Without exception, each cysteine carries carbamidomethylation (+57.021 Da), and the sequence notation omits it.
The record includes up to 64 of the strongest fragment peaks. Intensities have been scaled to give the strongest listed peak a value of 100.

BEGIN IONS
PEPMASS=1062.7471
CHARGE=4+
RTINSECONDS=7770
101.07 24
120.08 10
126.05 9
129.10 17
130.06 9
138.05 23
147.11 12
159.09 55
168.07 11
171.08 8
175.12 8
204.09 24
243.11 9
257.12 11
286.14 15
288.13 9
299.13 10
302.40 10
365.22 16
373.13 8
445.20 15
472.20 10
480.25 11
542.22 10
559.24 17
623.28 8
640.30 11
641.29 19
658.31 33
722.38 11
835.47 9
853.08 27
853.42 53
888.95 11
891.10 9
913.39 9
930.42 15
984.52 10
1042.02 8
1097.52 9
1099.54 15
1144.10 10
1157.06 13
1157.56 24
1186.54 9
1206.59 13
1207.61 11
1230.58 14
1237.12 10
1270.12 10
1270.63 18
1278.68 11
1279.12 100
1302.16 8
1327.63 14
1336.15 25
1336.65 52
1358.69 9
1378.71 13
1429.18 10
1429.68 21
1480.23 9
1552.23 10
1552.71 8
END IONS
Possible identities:
  TSQQNVSNASEGSTWNPFDDDNFSKLTAEELLNKDFAK (confidence 0.99)
Monoisotopic mass: 4246.9567 Da
Precursor error: +0.6 ppm
Share of listed intensity explained: 75%
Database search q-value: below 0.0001
Fragment matches: {"y1": 147.11, "y3": 365.22, "y4": 480.25, "y6": 722.38, "y7": 835.47, "y12": 1378.71, "y17^2": 984.52, "y18^2": 1042.02, "y19^2": 1099.54, "y20^2": 1157.06, "y21^2": 1230.58, "y22^2": 1279.12, "y22^3": 853.08, "y23^2": 1336.15, "y23^3": 891.10, "y24^2": 1429.18, "b4": 445.20, "b5": 559.24, "b6": 658.31, "b9": 930.42, "y1-H2O": 129.10, "y22-H2O^2": 1270.12, "y22-NH3^2": 1270.63, "y23-NH3^2": 1327.63, "b2-H2O": 171.08, "b3-H2O": 299.13, "b5-NH3": 542.22, "b6-H2O": 640.30, "b6-NH3": 641.29, "b9-NH3": 913.39, "internal QN": 243.11, "internal QQ": 257.12, "internal TW": 288.13, "immonium Q": 101.07, "immonium F": 120.08, "immonium W": 159.09, "y22^3 iso1": 853.42, "y20^2 iso1": 1157.56, "y23^2 iso1": 1336.65, "y24^2 iso1": 1429.68}

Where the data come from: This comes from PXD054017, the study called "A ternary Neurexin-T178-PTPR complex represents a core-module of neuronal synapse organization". Organisms in this study: Mus musculus and Rattus norvegicus. The sample: material: brain membrane fraction; treatment: none (input membranes); method: Q Exactive HF-X, HCD top25. Peptides were generated by digestion with trypsin. For these spectra the fragmentation method was HCD.